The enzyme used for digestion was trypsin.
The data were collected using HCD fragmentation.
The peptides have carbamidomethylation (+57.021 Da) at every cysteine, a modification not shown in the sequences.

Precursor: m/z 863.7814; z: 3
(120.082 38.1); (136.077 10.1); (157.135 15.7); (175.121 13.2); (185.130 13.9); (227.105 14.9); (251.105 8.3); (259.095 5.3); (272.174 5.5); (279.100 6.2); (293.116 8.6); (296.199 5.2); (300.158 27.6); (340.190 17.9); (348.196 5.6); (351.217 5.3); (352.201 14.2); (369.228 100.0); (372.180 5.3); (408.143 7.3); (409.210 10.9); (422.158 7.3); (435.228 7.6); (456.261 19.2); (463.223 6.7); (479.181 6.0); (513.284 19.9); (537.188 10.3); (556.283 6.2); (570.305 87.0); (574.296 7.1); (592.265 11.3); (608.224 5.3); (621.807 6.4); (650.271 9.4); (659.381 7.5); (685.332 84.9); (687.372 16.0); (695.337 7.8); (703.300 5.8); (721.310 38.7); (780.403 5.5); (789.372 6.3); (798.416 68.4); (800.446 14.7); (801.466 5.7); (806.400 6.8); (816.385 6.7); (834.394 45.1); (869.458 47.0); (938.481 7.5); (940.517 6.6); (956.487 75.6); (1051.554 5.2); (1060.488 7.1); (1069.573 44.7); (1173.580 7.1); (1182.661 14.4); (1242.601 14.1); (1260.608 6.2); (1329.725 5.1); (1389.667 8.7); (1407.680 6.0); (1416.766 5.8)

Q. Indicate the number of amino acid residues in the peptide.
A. 24 residues.

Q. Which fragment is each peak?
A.
175.121: y1 +R
272.174: y2 +P
369.228: y3 +P
456.261: y4 +S
513.284: y5 +G
570.305: y6 +G
685.332: y7 +D
798.416: y8 +L
869.458: y9 +A
435.228: y9^2
956.487: y10 +S
1069.573: y11 +L
1182.661: y12 +I
1329.725: y13 +F
1416.766: y14 +S
185.130: b2 +AL
300.158: b3 +D
463.223: b4 +Y
592.265: b5 +E
721.310: b6 +E
834.394: b7 +L
1060.488: b9 +PE
1173.580: b10 +L
1260.608: b11 +S
1407.680: b12 +F
351.217: y3-H2O
352.201: y3-NH3
780.403: y8-H2O
938.481: y10-H2O
1051.554: y11-H2O
703.300: b6-H2O
816.385: b7-H2O
1242.601: b11-H2O
1389.667: b12-H2O
157.135: a2
806.400: a7
227.105: internal PE
251.105: internal DY-CO
259.095: internal EE
279.100: internal DY
293.116: internal YE
340.190: internal ELP
348.196: internal LSF
372.180: internal EEL
408.143: internal DYE
422.158: internal YEE
537.188: internal DYEE
574.296: internal PELSF
687.372: internal PELSFI
120.082: Imm-F
136.077: Imm-Y

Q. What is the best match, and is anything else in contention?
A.
1) ALDYEELPELSFILSALDGGSPPR - 99%

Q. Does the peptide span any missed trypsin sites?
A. Missed cleavages: none.

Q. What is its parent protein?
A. Protocadherin beta-11 (PCDHB11, Q9Y5F2), residues 199 to 222.

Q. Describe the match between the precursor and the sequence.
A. The error is +8.2 ppm, given a calculated m/z of 863.7743.